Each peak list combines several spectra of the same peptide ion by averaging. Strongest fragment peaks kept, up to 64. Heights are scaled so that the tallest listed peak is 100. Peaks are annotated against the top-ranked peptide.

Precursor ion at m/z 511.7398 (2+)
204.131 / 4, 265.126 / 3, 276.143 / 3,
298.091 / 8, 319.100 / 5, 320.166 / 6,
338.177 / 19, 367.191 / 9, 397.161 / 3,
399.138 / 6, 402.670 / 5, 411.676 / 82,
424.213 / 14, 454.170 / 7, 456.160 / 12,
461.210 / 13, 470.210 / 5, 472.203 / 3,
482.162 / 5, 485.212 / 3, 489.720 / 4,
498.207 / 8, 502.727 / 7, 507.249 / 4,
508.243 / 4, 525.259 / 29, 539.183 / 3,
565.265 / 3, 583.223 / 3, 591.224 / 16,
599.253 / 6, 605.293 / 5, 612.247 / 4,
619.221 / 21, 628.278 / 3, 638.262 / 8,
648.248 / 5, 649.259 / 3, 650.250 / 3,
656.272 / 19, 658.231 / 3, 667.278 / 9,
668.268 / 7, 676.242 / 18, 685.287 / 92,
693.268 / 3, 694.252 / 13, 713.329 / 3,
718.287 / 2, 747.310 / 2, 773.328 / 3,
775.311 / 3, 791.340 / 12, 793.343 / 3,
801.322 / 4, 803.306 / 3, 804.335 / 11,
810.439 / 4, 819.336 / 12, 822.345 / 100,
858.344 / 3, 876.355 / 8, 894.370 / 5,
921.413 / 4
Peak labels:
204.13  y2
298.09  internal HC[+57.0215]
319.10  internal C[+57.0215]TG
320.17  b3-H2O
338.18  b3
367.19  y3
397.16  internal VHC[+57.0215]
399.14  internal HC[+57.0215]T
402.67  y7-H2O++
411.68  y7++
424.21  y4
456.16  internal HC[+57.0215]TG
461.21  y8++
470.21  a4
482.16  internal C[+57.0215]TGY
498.21  b4
502.73  precursor-H2O++
507.25  y5-H2O
525.26  y5
599.25  b5
628.28  a6
638.26  b6-H2O
656.27  b6
667.28  y6-H2O
668.27  y6-NH3
685.29  y6
791.34  a7
801.32  b7-H2O
804.34  y7-H2O
819.34  b7
822.35  y7
858.34  b8-H2O
876.36  b8
921.41  y8
Sequences that fit: {"TVHC[+57.0215]TGYGK": 0.99}
Mods: carbamidomethylation on C4
Formula: C43H67N13O14S
Theoretical neutral mass: 1021.4651 Da
Intensity explained: 77%
Cleavages seen: 8 of 8
Stretches of unproven order: none

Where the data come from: The sample was obtained from Zea mays. The fragments were produced by CID.